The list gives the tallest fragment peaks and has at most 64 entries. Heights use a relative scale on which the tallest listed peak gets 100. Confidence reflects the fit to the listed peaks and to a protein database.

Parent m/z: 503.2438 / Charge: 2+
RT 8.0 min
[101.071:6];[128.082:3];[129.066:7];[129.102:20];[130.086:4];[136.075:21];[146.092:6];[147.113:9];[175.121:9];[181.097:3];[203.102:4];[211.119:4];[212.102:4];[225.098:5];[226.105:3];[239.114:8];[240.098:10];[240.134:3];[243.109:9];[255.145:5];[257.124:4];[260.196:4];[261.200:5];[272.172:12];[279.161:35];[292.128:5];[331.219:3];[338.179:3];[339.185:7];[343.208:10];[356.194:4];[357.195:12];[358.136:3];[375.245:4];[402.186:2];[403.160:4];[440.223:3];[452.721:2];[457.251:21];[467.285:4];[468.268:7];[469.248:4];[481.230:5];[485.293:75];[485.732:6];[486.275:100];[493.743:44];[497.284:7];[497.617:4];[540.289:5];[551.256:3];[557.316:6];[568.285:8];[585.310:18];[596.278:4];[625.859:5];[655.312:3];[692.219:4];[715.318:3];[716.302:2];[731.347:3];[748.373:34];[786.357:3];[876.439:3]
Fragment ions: y1 at 175.121, y2 at 331.219, y4 at 557.316, y4(2+) at 279.161, y7(2+) at 452.721, b2 at 203.102, y4-17 at 540.289, y5-17 at 655.312, y6-17 at 786.357
First choice: TTMDPERR - 90%
Monoisotopic mass: 1004.4709 Da
Backbone bonds with an ion: 5 of 7
From protein: DNA gyrase subunit B (gyrB, B2URM5)
Protein positions: 799-806
Measured neutral mass: 1004.473 Da
Probable co-eluting peptide: QQYQNAPR, 2+, precursor 502.75. Ions: b2 at 257.124, y2 at 272.172, y3 at 343.208, y4 at 457.251, y5 at 585.310, y6 at 748.373

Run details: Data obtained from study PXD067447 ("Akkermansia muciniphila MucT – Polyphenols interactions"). Organism: Akkermansia muciniphila ATCC BAA-835. Conditions of this sample: strain: MucT (ATCC BAA-835); material: cells; medium: basal medium; treatment: vehicle control; time: 21 h. The proteins underwent trypsin digestion. The mass spectrometer used was Orbitrap Exploris 480, with HCD as the fragmentation method.